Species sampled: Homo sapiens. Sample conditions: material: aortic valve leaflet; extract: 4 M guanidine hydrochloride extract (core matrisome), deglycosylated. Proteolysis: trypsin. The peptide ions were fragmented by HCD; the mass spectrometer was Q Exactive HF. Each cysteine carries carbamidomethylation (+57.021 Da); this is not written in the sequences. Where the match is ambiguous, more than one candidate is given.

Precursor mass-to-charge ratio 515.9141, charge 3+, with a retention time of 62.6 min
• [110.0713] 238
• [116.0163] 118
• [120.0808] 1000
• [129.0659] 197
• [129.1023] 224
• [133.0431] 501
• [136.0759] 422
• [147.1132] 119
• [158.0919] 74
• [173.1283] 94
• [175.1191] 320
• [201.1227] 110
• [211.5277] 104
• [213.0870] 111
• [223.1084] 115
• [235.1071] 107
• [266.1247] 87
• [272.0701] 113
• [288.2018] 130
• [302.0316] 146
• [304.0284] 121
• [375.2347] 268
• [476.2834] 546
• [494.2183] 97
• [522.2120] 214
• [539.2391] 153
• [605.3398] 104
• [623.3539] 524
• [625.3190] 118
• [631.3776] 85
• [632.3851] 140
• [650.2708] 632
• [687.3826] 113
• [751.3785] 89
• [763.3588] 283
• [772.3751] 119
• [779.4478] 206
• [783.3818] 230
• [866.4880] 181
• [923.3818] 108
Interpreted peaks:
110.0713 → immonium H
120.0808 → immonium F
133.0431 → immonium C(cam)
158.0919 → y1-17
173.1283 → int. SL-28
175.1191 → y1
201.1227 → int. SL
266.1247 → int. HQ
272.0701 → b2
288.2018 → y2
375.2347 → y3
476.2834 → y4
494.2183 → a4
522.2120 → b4
539.2391 → int. CIHQ
605.3398 → y5-18
623.3539 → y5
650.2708 → b5
763.3588 → b6
783.3818 → y6
923.3818 → b7
Hits: {"[Gln->pyro-Glu]-QCIHQLCFTSLR": "99%"}
Chemical formula: C66H104N20O19S2 | Calculated monoisotopic mass: 1544.7228 Da | Precursor mass error: -1.5 ppm | Explained intensity: 67% | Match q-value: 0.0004 | Organism: Homo sapiens | Neutral mass: 1544.720 Da